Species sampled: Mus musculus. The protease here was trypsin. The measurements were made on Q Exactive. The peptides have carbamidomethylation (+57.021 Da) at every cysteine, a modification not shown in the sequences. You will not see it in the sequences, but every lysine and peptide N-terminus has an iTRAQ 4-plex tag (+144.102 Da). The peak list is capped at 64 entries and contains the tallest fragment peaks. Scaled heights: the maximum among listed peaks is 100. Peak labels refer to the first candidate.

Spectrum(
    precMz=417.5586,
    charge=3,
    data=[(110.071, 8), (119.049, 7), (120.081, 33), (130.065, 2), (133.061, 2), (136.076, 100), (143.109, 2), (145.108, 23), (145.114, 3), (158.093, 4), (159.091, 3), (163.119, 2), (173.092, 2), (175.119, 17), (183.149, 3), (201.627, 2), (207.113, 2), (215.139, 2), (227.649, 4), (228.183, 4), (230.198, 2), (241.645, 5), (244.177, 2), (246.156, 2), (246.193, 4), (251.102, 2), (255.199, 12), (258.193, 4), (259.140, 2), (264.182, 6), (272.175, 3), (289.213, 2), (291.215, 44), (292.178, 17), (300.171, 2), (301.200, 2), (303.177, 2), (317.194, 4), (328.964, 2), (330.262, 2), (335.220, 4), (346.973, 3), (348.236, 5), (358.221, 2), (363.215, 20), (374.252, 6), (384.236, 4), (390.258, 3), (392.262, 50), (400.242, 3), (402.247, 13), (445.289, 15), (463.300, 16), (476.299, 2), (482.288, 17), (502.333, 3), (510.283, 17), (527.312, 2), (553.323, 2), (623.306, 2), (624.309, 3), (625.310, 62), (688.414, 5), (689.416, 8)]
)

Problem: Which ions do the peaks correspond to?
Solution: 291.215 [y1]; 392.262 [y2]; 463.300 [y3]; 292.178 [b1]; 363.215 [b2]; 510.283 [b3]; 625.310 [b4]; 374.252 [y2-H2O]; 445.289 [y3-H2O]; 264.182 [a1]; 335.220 [a2]; 482.288 [a3]; 173.092 [AT internal]; 120.081 [Imm-F]; 136.076 [Imm-Y]; 145.108 [cleaved tag]

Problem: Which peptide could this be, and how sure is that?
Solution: FAFDYATK (prob. 99%)